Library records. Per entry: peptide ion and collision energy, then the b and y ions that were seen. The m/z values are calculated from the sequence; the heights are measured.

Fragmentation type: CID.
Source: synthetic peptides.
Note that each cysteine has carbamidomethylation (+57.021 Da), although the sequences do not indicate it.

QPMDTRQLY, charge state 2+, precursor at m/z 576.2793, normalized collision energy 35
(182.081, 56) y1
(295.165, 22) y2
(463.724, 44) y7²⁺
(485.742, 100) b8²⁺
(680.373, 33) y5
(795.400, 33) y6

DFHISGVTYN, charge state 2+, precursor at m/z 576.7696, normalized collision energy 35
(263.103, 1) b2
(296.124, 22) y2
(378.687, 1) b7²⁺
(397.172, 46) y3
(400.162, 3) b3
(429.211, 1) b8²⁺
(496.240, 7) y4
(510.743, 20) b9²⁺
(513.246, 6) b4
(519.256, 1) y9²⁺
(553.262, 5) y5
(600.278, 6) b5
(640.294, 5) y6
(657.299, 3) b6
(753.378, 2) y7
(756.367, 100) b7
(857.415, 42) b8
(890.437, 2) y8
(1020.479, 45) b9

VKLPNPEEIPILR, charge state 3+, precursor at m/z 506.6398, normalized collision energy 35
(175.119, 1) y1
(228.171, 4) b2
(249.674, 29) y4²⁺
(288.203, 4) y2
(306.216, 5) y5²⁺
(325.205, 3) b6²⁺
(341.255, 3) b3
(370.737, 2) y6²⁺
(389.727, 18) b7²⁺
(401.287, 5) y3
(435.258, 1) y7²⁺
(438.307, 2) b4
(454.248, 21) b8²⁺
(483.785, 19) y8²⁺
(498.340, 100) y4
(540.806, 8) y9²⁺
(552.350, 11) b5
(559.316, 2) b10²⁺
(589.332, 4) y10²⁺
(611.424, 8) y5
(645.874, 15) y11²⁺
(672.400, 2) b12²⁺
(709.922, 5) y12²⁺
(740.466, 22) y6
(778.446, 3) b7
(907.488, 13) b8
(1020.572, 10) b9

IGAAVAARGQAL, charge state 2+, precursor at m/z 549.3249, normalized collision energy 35
(171.113, 2) b2
(203.139, 8) y2
(242.150, 6) b3
(313.187, 16) b4
(343.701, 2) y7²⁺
(355.719, 2) b8²⁺
(384.230, 19) b9²⁺
(388.219, 9) y4
(393.235, 3) y8²⁺
(412.255, 38) b5
(428.754, 2) y9²⁺
(448.259, 31) b10²⁺
(464.272, 4) y10²⁺
(483.293, 19) b6
(483.778, 100) b11²⁺
(492.783, 5) y11²⁺
(544.320, 7) y5
(615.357, 39) y6
(686.394, 99) y7
(710.431, 32) b8
(767.452, 6) b9
(785.463, 36) y8
(856.500, 11) y9
(895.511, 32) b10
(927.537, 6) y10
(966.548, 4) b11
(984.559, 4) y11